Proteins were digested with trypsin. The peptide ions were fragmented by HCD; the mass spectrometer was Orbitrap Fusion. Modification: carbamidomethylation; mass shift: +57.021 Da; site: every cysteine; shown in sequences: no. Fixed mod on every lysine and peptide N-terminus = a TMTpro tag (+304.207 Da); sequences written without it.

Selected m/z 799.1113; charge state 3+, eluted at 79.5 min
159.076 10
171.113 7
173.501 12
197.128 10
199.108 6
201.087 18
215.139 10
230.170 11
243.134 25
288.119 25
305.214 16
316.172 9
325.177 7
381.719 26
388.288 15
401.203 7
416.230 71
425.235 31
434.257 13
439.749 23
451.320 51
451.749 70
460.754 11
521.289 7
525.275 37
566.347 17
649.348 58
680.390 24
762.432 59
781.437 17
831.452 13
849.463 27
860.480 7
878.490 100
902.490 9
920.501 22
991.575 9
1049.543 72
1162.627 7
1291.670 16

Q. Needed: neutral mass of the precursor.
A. In daltons, 2394.312, from (m/z − 1.00728) × 3.

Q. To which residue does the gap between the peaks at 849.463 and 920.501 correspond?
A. Measured gap 71.038 versus residue mass 71.037: a match to alanine (A).

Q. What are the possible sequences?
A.
#1 ESQISAEIELLPTNDK	very high

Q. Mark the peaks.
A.
int SA: 159.076
int PT-CO: 171.113
int PT: 199.108
int AE: 201.087
int EI-CO: 215.139
int EI: 243.134
int SAE: 288.119
intact tag: 305.214
int ISAE: 401.203
b1+: 434.257
y5++: 439.749
y1+: 451.320
b2+: 521.289
y2+: 566.347
b3+: 649.348
y3+: 680.390
b4+: 762.432
y4+: 781.437
b5-H2O+: 831.452
b5+: 849.463
y5-H2O+: 860.480
y5+: 878.490
b6-H2O+: 902.490
b6+: 920.501
y6+: 991.575
b7+: 1049.543
b8+: 1162.627
b9+: 1291.670

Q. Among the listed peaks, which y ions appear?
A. y1, y2, y3, y4, y5 and y6.